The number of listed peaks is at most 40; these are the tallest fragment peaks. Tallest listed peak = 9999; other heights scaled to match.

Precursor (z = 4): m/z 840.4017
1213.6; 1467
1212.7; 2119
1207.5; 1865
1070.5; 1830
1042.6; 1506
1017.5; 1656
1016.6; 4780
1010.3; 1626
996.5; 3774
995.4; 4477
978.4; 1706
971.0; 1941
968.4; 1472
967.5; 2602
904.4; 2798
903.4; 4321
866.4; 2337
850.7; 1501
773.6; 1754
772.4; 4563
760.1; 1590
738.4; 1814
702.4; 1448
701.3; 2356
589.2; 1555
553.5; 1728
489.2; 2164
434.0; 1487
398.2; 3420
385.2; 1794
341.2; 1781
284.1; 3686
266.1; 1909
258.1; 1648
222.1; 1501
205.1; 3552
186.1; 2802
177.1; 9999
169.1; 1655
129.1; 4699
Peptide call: no peptide assigned

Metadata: This sample is of Mus musculus origin. The data come from Orbitrap Fusion Lumos. Expect fragment mass errors of up to 0.5 m/z.